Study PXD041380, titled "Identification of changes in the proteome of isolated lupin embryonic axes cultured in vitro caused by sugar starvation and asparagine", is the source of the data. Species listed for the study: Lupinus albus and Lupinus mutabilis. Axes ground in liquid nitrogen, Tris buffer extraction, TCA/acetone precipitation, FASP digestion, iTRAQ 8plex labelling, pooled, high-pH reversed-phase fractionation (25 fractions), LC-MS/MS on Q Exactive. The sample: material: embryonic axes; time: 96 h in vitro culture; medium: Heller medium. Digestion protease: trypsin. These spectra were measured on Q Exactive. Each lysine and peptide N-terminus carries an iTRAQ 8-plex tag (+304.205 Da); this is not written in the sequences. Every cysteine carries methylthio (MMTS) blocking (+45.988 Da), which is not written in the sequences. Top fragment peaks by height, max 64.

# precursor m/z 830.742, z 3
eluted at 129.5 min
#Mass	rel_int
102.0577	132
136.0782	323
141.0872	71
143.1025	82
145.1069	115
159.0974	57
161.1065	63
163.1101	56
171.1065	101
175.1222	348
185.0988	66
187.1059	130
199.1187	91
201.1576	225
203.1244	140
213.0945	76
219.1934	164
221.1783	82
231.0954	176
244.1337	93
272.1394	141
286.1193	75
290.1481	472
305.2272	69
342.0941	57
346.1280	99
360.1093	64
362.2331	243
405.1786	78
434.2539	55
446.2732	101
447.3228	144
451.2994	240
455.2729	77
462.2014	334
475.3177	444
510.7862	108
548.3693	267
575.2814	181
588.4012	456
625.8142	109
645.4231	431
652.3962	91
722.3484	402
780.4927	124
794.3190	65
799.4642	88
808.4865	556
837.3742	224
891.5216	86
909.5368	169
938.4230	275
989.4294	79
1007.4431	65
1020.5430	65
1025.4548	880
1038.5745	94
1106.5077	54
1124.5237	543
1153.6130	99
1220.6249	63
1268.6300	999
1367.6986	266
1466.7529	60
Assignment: GILGYTEDDVVSTDFIGDNR (prob. 90%)
PTMs: only the fixed ones
Formula: C101[13C]7H168N27[15N]O39
Calculated monoisotopic mass: 2489.2229 Da
Backbone bonds with an ion: 10 of 19
What each peak is: 362.23 is b1, 475.32 is b2, 588.40 is b3, 645.42 is b4, 808.49 is b5, 909.54 is b6, 1038.57 is b7, 1153.61 is b8, 1268.63 is b9, 1367.70 is b10, 1007.44 is y9-NH3, 1106.51 is y10-NH3, 891.52 is b6-H2O, 447.32 is a2, 780.49 is a5, 187.11 is int. VS, 231.10 is int. TE